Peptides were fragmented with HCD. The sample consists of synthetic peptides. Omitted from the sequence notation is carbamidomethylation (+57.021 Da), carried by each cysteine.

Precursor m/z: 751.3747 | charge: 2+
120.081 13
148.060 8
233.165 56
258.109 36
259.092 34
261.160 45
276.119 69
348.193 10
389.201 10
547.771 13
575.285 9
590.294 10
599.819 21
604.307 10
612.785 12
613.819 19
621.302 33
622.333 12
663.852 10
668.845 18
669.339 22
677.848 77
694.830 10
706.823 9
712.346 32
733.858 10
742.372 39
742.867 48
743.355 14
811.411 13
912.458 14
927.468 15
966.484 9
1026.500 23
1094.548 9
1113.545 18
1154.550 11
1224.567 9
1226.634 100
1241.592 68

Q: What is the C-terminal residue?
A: Glutamate [E].

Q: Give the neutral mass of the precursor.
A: 1500.735 Da, found by subtracting 1.00728 from the m/z and multiplying the difference by 2.

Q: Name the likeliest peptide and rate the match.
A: {"LFSQNTVHWLQE": 0.99}

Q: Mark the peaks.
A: 148.06 is y1+ | 276.12 is y2+ | 389.20 is y3+ | 575.29 is y4+ | 712.35 is y5+ | 811.41 is y6+ | 912.46 is y7+ | 1026.50 is y8+ | 1154.55 is y9+ | 1241.59 is y10+ | 621.30 is y10++ | 694.83 is y11++ | 261.16 is b2+ | 348.19 is b3+ | 590.29 is b5+ | 927.47 is b8+ | 1113.55 is b9+ | 1226.63 is b10+ | 613.82 is b10++ | 677.85 is b11++ | 258.11 is y2-H2O+ | 259.09 is y2-NH3+ | 1224.57 is y10-NH3+ | 612.79 is y10-NH3++ | 668.85 is b11-H2O++ | 669.34 is b11-NH3++ | 233.17 is a2+ | 742.37 is parent-H2O++ | 742.87 is parent-NH3++ | 120.08 is immonium F